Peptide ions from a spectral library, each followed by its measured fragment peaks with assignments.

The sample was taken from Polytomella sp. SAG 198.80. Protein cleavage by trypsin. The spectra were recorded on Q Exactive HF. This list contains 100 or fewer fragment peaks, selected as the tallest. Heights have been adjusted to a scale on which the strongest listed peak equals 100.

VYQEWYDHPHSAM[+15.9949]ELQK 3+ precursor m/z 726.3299
(110.072,2) = imm(H)
(129.103,2) = y1-H2O
(136.076,8) = imm(Y)
(147.113,2) = y1
(175.119,1)
(207.113,1)
(230.114,1)
(235.144,7) = a2
(242.150,1)
(253.094,1)
(263.140,2) = b2
(275.172,2) = y2
(292.129,2)
(301.128,2)
(335.151,1)
(388.258,1) = y3
(416.152,2)
(421.172,2) = int. YQE
(426.181,2)
(517.297,2) = y4
(520.249,2) = b4
(539.213,2)
(551.248,1)
(565.229,2)
(567.247,1)
(588.287,1) = y10-H2O^2
(597.292,3) = y10^2
(600.342,1)
(607.258,1)
(623.299,1)
(633.284,2)
(636.246,4)
(657.319,2)
(661.312,3)
(669.259,2)
(690.332,4)
(694.277,2)
(702.315,3)
(704.268,3)
(718.347,4) = y6-NH3
(736.346,3) = y12^2
(746.357,3)
(755.792,9)
(758.404,8) = y7-CH4SO
(763.372,100)
(765.308,17)
(788.854,4)
(797.373,10) = y13-CH4SO^2
(813.323,7)
(820.862,3) = y13-NH3^2
(822.395,8) = y7
(829.380,14) = y13^2
(841.322,6)
(850.886,4)
(852.881,8)
(862.421,19)
(864.389,13)
(885.392,5) = y14-NH3^2
(893.890,5) = y14^2
(907.911,8)
(917.407,15)
(937.475,5)
(949.464,26)
(959.452,5) = y8
(963.436,7)
(965.430,12)
(992.511,31)
(1036.504,8)
(1056.516,34) = y9
(1079.475,25)
(1093.522,14)
(1208.530,18)
Estimated confidence: firm, 99%

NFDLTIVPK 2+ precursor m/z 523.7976
(101.071,1)
(102.055,2)
(104.053,1)
(110.071,9)
(112.087,1)
(115.086,4)
(116.070,2)
(119.048,1)
(120.081,33) = imm(F)
(127.086,2)
(129.102,17) = y1-H2O
(136.075,23)
(143.118,4)
(147.112,17) = y1
(158.092,4)
(159.091,6)
(173.092,2)
(173.128,11)
(175.086,8)
(175.118,22)
(188.147,1)
(191.084,2)
(197.128,7)
(199.180,4)
(201.123,13)
(207.112,2)
(212.102,6)
(213.159,3)
(215.138,10)
(217.098,11)
(226.118,4)
(226.154,13) = y2-H2O
(229.116,12)
(234.123,41) = a2
(240.134,3)
(244.165,74) = y2
(245.091,7) = b2-NH3
(260.197,4)
(262.118,13) = b2
(263.101,6)
(273.133,4)
(286.145,4)
(288.201,4)
(303.880,4)
(306.160,4)
(310.198,27)
(312.153,24)
(315.095,4)
(318.106,6)
(330.166,19)
(343.233,26) = y3
(355.125,7)
(357.250,21)
(375.233,6)
(377.145,9) = b3
(379.875,5)
(385.215,6)
(402.246,10)
(404.244,5)
(419.242,21)
(425.240,38)
(443.251,16)
(445.576,6)
(459.225,9)
(465.243,6)
(489.233,25)
(525.807,35)
(533.264,16)
(543.570,8)
(549.311,24)
(557.367,12) = y5
(582.289,10)
(600.337,12)
(605.306,22)
(619.352,23)
(625.293,13)
(671.343,12)
(706.350,70)
(735.388,55)
(748.413,25)
(763.320,16)
(785.472,22) = y7
(819.443,100)
(839.426,54)
(845.473,28)
(849.431,82)
(934.456,98)
(942.516,24)
Estimated confidence: firm, 99%

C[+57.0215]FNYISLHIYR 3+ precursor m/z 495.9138
(110.071,5) = imm(H)
(120.081,10) = imm(F)
(129.102,4)
(130.086,2)
(133.043,3) = a1
(136.075,8) = imm(Y)
(147.112,3)
(159.091,1)
(170.059,2)
(173.128,3) = int. IS-CO
(175.118,8) = y1
(183.149,5)
(187.143,2)
(189.101,1)
(197.128,2)
(199.180,1)
(201.122,5) = int. IS
(215.138,5)
(221.128,1)
(225.098,2)
(229.118,3)
(233.629,2)
(235.089,2)
(237.123,1)
(243.133,1)
(244.164,2)
(249.159,3) = int. YI-CO
(250.118,10) = int. NY-CO
(251.150,2) = int. LH
(253.092,1)
(258.144,1)
(260.195,2)
(262.120,3)
(263.083,6)
(268.166,1)
(272.170,2)
(274.121,2)
(277.154,1) = int. YI
(278.113,3) = int. NY
(280.110,16) = a2
(282.180,4)
(291.080,1)
(294.665,9) = y4^2
(304.128,1)
(308.105,2) = b2
(324.164,1)
(338.180,9) = y2
(346.179,2)
(351.206,3) = y5^2
(357.248,3)
(369.199,3)
(373.190,2)
(381.749,1)
(394.722,4) = y6^2
(420.227,2)
(422.147,4) = b3
(423.261,2)
(440.191,1)
(442.276,2)
(449.225,2)
(451.265,24) = y3
(461.199,5)
(466.251,10)
(477.265,3) = int. YISL
(482.727,3)
(487.294,2)
(503.255,2)
(514.294,2)
(519.276,3)
(533.311,4)
(537.282,10)
(549.305,2)
(554.297,3)
(557.210,3)
(571.298,5) = y4-NH3
(585.215,3) = b4
(588.323,36) = y4
(596.352,10)
(632.290,4)
(634.355,13)
(642.322,3)
(652.413,8)
(668.435,4)
(692.367,4)
(701.408,13) = y5
(709.428,4)
(747.439,6)
(760.422,8)
(770.411,10)
(780.467,21)
(788.437,100) = y6
(798.420,5)
(875.486,5)
(893.551,6)
(901.519,39) = y7
(911.508,15)
Estimated confidence: firm, 99%

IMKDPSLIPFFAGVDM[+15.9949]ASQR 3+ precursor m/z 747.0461
(120.081,5) = imm(F)
(129.102,4)
(136.076,3)
(147.113,2)
(169.097,3)
(175.119,3) = y1
(183.149,2) = int. IP-CO
(201.123,4) = int. SL
(211.144,2) = int. IP
(215.140,2)
(217.134,14) = a2
(229.118,2)
(244.130,2) = int. KD
(245.128,13) = b2
(280.166,3) = int. PSL-H2O
(298.175,8) = int. PSL
(303.177,1) = y2
(326.170,2)
(344.184,1)
(357.213,5)
(383.264,2)
(388.254,2)
(390.208,6) = y3
(392.196,14) = int. PFF
(395.194,3)
(411.260,8) = int. PSLI
(413.202,4) = int. DPSL
(441.739,2)
(461.245,8) = y4
(463.236,6)
(472.238,1)
(475.287,5)
(475.724,2) = y9^2
(479.260,4)
(483.188,2)
(488.250,13) = b4
(490.235,2)
(492.260,2)
(498.286,2) = b9^2
(517.259,3)
(520.256,3) = int. PFFAG
(526.286,9)
(537.284,2)
(541.301,10)
(544.284,19) = y5-CH4SO
(549.324,2)
(556.313,3)
(571.352,2)
(585.306,3) = b5
(601.335,5)
(608.281,16) = y5
(633.326,2)
(636.358,3)
(640.798,2)
(642.290,2)
(654.387,14)
(659.309,27) = y6-CH4SO
(664.346,6)
(672.336,10) = b6
(709.348,9) = y19^3
(723.305,38) = y6
(732.370,6)
(736.376,4)
(740.384,7)
(743.364,3)
(758.379,9) = y7-CH4SO
(767.408,11) = b7-H2O
(785.422,52) = b7
(788.393,4)
(800.419,5)
(815.399,100) = y8-CH4SO
(822.373,12) = y7
(835.437,8)
(844.420,8)
(854.407,10)
(859.421,7)
(864.455,7)
(872.415,23)
(879.395,90) = y8
(882.471,6)
(886.434,72) = y9-CH4SO
(891.448,8)
(898.503,69) = b8
(916.451,5) = b17-H2O^2
(920.485,13)
(923.448,5)
(950.433,78) = y9
(971.480,26)
(990.516,12)
(1005.029,14)
(1033.504,78) = y10-CH4SO
(1038.483,8)
(1061.557,15)
(1097.496,65) = y10
(1142.612,14) = b10
(1180.562,33)
(1190.614,8)
(1244.576,25) = y11
(1277.622,96) = y12-CH4SO
(1341.614,38) = y12
Estimated confidence: firm, 99%

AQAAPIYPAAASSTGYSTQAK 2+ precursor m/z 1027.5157
(200.103,2) = b2
(211.144,2) = int. PI
(271.140,6) = b3
(325.150,1) = b4-NH3
(342.177,2) = b4
(374.207,3) = int. PIY
(445.243,1) = int. APIY
(534.289,3) = y5
(644.334,2)
(670.334,4) = y14^2
(686.868,2)
(697.349,2) = y6
(751.854,3) = y15^2
(754.375,4) = y7
(801.423,2)
(855.420,5) = y8
(900.523,2)
(942.449,7) = y9
(976.457,1)
(1011.474,2) = y10-H2O
(1029.481,11) = y10
(1100.523,10) = y11
(1171.561,9) = y12
(1242.583,6) = y13
(1321.636,7) = y14-H2O
(1339.650,100) = y14
(1502.717,24) = y15
(1712.847,32) = y17
Estimated confidence: firm, 99%

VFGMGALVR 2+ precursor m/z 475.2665
(120.080,9) = imm(F)
(129.102,2)
(136.075,1)
(158.092,1) = y1-NH3
(175.118,6) = y1
(199.180,2)
(219.148,8) = a2
(247.142,2) = b2
(257.160,1) = y2-NH3
(262.149,1)
(304.164,3) = b3
(317.126,1) = int. GMGA
(385.254,3)
(418.242,1)
(430.209,2)
(440.278,2)
(465.216,1)
(498.336,2)
(503.257,1)
(515.328,17) = y5
(548.355,2)
(553.341,3)
(575.316,4)
(616.339,3)
(627.374,3)
(632.344,2)
(646.370,10) = y6
(653.844,2)
(686.362,5) = y7-NH3
(703.388,100) = y7
(722.380,21)
(758.338,4)
(835.463,4)
(850.457,37) = y8
Estimated confidence: firm, 99%